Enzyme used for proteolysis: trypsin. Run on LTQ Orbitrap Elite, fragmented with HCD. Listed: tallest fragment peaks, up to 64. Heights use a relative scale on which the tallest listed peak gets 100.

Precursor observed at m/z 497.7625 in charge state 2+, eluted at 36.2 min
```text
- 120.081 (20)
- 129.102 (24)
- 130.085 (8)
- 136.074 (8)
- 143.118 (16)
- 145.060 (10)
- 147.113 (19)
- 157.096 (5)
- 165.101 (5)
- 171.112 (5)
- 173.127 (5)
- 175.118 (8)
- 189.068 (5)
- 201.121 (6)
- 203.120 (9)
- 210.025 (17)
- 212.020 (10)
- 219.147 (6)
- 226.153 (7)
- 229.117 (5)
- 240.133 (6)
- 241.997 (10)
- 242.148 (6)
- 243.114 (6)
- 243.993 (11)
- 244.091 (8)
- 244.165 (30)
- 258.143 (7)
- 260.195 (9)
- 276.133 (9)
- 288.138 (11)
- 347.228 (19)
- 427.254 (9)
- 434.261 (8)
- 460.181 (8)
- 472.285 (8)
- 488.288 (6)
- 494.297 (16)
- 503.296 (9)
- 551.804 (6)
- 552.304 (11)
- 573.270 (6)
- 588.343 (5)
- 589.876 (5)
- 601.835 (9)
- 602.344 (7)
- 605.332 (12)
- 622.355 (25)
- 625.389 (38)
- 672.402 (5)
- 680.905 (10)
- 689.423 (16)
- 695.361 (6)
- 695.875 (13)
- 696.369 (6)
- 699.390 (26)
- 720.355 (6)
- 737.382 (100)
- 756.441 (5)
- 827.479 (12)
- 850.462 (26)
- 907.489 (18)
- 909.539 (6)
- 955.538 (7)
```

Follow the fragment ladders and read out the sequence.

The 2+ precursor at m/z 497.7625 corresponds to a neutral mass of 993.510 Da.

y series, reading in from the C-terminus, initial value water plus a proton (19.018):
y1 147.113: +128.095 = K
y2 260.195: +113.082 = L/I
y3 347.228: +87.033 = S
y4 494.297: +147.069 = F
y5 622.355: +128.058 = Q
y6 737.382: +115.027 = D
y7 850.462: +113.080 = L/I
y8 907.489: +57.027 = G
MH+ exceeds the last y ion by 87.03, corresponding to S

b-ion ladder, read starting at the N-terminus, from a single proton (1.007):
b2 145.060: +144.053 = perhaps G + S (order unknown)
b3 258.143: +113.083 = L/I

Calculated mass 993.513 Da; matched peptide SGLDQFSIK. The mass differences alone cannot distinguish L from I.

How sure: high
Fragment matches: y1 = 147.11 | y2 = 260.20 | y3 = 347.23 | y4 = 494.30 | y5 = 622.36 | y6 = 737.38 | y7 = 850.46 | y8 = 907.49 | b2 = 145.06 | b3 = 258.14 | y1-H2O = 129.10 | y1-NH3 = 130.09 | y5-NH3 = 605.33 | y6-NH3 = 720.36 | b3-H2O = 240.13 | F immonium = 120.08
Probable co-eluting peptide: VGMVFQKPNPFPK/3 at m/z 496.94, with b2 = 157.10 | y2 = 244.17 | b3 = 288.14 | y4 = 488.29 | y7 = 827.48 | y8 = 955.54